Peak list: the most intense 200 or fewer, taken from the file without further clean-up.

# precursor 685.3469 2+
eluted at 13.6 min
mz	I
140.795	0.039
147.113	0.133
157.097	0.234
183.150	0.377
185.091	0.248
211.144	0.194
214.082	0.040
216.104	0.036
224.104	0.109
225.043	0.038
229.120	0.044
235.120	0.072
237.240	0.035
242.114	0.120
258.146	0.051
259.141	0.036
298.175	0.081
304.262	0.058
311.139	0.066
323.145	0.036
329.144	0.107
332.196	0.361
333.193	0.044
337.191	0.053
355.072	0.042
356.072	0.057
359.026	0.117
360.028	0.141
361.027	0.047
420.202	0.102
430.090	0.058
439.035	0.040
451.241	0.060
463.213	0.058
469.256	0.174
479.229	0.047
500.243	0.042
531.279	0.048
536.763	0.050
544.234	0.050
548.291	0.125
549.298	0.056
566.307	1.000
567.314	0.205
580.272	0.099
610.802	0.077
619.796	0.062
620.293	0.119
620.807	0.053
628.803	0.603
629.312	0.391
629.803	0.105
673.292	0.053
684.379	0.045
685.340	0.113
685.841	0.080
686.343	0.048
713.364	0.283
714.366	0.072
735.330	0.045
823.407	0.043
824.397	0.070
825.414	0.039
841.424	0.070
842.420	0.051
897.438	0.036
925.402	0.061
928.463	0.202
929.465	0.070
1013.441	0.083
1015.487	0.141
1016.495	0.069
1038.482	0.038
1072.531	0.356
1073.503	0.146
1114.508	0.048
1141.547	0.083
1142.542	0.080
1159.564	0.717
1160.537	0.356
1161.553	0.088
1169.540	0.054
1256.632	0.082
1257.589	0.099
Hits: {"LPSGSSQFPHGQK": 0.99}
Modifications: none
Formula: C60H92N18O19
Error: +0.5 ppm
Matched intensity: 67%
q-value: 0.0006
Protein match: Semenogelin-2 (SEMG2, Q02383)
Taxon: Homo sapiens
Cleavage: one end was not made by the enzyme
Peak identities: y1 (147.113) | y3 (332.196) | y4 (469.256) | y5 (566.307) | y6 (713.364) | y7 (841.424) | y8 (928.463) | y9 (1015.487) | y10 (1072.531) | y10^2 (536.763) | y11 (1159.564) | y11^2 (580.272) | y12^2 (628.803) | b2 (211.144) | b3 (298.175) | b10 (1038.482) | y2-17 (258.146) | y4-18 (451.241) | y7-17 (824.397) | y11-18 (1141.547) | y12-18^2 (619.796) | y12-17^2 (620.293) | b4-18 (337.191) | a2 (183.150) | internal-PS-28 (157.097) | internal-PS (185.091) | internal-PSG-18 (224.104) | internal-PH (235.120) | internal-PSG (242.114) | internal-HGQ (323.145) | internal-PSGS (329.144) | internal-PHGQ (420.202) | internal-PSGSSQ (544.234) | y5 isotope (567.314) | y6 isotope (714.366) | y7 isotope (842.420) | y8 isotope (929.465) | y9 isotope (1016.495) | y11-18 isotope (1142.542)

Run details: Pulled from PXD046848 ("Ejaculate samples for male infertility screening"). Origin (species): Homo sapiens. Experimental condition: material: spermatozoa; clinical group: healthy normozoospermic fertile. Protein cleavage by trypsin. Instrument used: Q Exactive HF.